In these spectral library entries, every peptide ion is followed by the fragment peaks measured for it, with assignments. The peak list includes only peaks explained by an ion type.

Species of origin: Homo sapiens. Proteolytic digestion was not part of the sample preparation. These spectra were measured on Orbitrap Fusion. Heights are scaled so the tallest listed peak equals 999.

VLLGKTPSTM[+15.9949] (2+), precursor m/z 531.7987
(84.082 90) imm(K-NH3)
(86.097 263) imm(L/I)
(166.055 47) y1
(185.094 30) internal PS
(185.167 318) a2
(203.104 15) y2-CH4SO
(213.162 273) b2
(249.093 31) y2-H2O
(267.104 54) y2
(268.132 16) internal TPS-H2O
(286.143 16) internal TPS
(326.248 40) b3
(369.182 15) y7^2
(387.191 19) y4-CH4SO
(400.261 40) internal LGKT
(433.178 20) y4-H2O
(451.192 221) y4
(522.799 28) prec-H2O^2
(552.243 67) y5
(612.412 20) b6
(680.337 32) y6
(719.348 24) y7-H2O
(737.358 366) y7
(786.445 37) y8-CH4SO
(832.430 36) y8-H2O
(850.443 999) y8
(897.549 26) b9
(963.525 107) y9
ID confidence: 0.99

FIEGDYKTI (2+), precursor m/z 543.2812
(84.081 42) imm(K-NH3)
(86.097 161) imm(L/I)
(120.082 164) imm(F)
(132.103 19) y1
(136.077 49) imm(Y)
(233.152 17) y2
(233.167 194) a2
(243.136 13) internal IE
(261.162 81) b2
(284.090 19) internal EGD-H2O
(292.168 24) internal YK
(302.101 17) internal EGD
(361.247 20) y3
(390.206 14) b3
(413.205 10) y7^2
(465.166 10) internal EGDY
(696.362 71) y6
(807.395 45) y7-H2O
(825.406 267) y7
(853.417 23) b7
(938.488 15) y8
(954.468 34) b8
(1085.560 999) prec
ID confidence: 0.98

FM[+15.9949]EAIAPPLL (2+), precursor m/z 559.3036
(86.097 748) imm(L/I)
(120.082 671) imm(F)
(132.103 155) y1
(183.151 83) internal PL-CO
(211.146 87) internal PL
(277.087 82) internal M[+15.9949]E
(295.114 95) b2
(308.199 65) internal PPL
(342.242 173) y3
(424.158 110) b3
(439.297 878) y4
(495.197 173) b4
(510.335 319) y5
(608.284 364) b5
(679.320 999) b6
(776.371 450) b7
(873.426 241) b8
ID confidence: 0.99

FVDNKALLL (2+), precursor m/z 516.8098
(84.080 50) imm(K-NH3)
(86.097 280) imm(L/I)
(120.081 348) imm(F)
(132.102 98) y1
(157.134 29) internal AL-CO
(185.129 26) internal AL
(219.150 203) a2
(230.078 11) internal DN
(245.186 62) y2
(247.145 87) b2
(358.173 22) internal DNK
(362.172 14) b3
(426.308 14) internal KALL
(429.210 42) internal DNKA
(476.216 10) b4
(604.308 19) b5
(671.444 17) y6
(675.347 62) b6
(769.452 36) y7-NH3
(771.406 19) b7-NH3
(786.473 277) y7
(788.433 233) b7
(873.521 47) a8
(884.486 56) b8-NH3
(885.540 30) y8
(901.515 334) b8
(1032.612 999) prec
ID confidence: 0.99